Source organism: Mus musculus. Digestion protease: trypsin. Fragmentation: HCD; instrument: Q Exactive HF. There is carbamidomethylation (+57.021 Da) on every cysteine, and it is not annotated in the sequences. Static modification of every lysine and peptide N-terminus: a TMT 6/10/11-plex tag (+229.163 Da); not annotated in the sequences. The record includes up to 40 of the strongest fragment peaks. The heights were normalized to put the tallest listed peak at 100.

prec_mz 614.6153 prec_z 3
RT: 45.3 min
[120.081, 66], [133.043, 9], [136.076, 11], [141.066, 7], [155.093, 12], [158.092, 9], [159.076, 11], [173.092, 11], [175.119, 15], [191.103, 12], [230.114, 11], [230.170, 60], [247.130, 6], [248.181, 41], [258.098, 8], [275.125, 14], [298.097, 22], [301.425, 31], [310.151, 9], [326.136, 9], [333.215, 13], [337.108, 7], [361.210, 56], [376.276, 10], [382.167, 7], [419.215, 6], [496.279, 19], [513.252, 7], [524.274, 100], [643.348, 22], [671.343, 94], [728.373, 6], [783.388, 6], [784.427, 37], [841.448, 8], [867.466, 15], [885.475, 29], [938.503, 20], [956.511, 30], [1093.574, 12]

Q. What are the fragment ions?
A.
191.103 y2
361.210 b1
524.274 b2
671.343 b3
784.427 b4
885.475 b5
956.511 b6
1093.574 b7
173.092 y2-18
230.114 y3-18
867.466 b5-18
938.503 b6-18
333.215 a1
496.279 a2
643.348 a3
141.066 int. GT-18
159.076 int. GT
247.130 int. HH-28
275.125 int. HH
298.097 int. HC
310.151 int. TAH
120.081 imm. F
133.043 imm. C(cam)
136.076 imm. Y
230.170 intact tag

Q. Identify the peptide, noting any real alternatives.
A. MYFLTAHHCGM(ox)GTA
Confidence in the match: good
Competing matches: MYFLTAHH(ox)CGMGTA - speculative

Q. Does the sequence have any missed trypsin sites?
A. No, none.

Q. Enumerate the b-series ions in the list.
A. b1, b2, b3, b4, b5, b6 and b7.